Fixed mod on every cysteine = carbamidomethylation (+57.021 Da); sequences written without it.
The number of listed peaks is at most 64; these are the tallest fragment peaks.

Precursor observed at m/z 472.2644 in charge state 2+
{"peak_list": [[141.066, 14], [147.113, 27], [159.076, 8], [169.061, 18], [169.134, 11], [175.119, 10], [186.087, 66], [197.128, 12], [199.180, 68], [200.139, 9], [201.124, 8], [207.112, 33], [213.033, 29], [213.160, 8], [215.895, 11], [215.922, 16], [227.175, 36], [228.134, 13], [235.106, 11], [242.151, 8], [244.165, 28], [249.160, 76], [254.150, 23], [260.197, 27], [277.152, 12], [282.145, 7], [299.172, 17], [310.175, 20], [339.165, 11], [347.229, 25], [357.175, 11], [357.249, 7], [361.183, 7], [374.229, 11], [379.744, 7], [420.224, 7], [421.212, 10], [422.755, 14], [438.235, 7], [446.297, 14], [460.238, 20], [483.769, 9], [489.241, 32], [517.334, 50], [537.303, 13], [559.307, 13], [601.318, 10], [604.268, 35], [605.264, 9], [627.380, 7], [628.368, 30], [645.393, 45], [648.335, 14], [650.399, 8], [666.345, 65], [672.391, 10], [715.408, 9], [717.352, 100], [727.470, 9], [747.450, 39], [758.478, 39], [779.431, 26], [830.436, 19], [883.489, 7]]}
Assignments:
  175.119 y1
  361.183 y3
  489.241 y4
  604.268 y5
  717.352 y6
  830.436 y7
  227.175 b2
  199.180 a2
  357.175 internal-LDQ
Shortlist: {"LLLDQGER": 0.99}
Modifications: none
Matched intensity: 23%
Bond coverage: 6 of 7
Source protein: Cingulin (CGN, F1MYN2)
Location: 438-445
Observed mass: 942.514 Da
Stretches of unproven order: G6-E7

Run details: The material is from Bos taurus. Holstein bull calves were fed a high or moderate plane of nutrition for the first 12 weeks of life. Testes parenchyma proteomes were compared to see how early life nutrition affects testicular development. Sample conditions: material: testes parenchyma. Enzymatic digestion was performed using trypsin. Data were collected with HCD fragmentation on Q Exactive.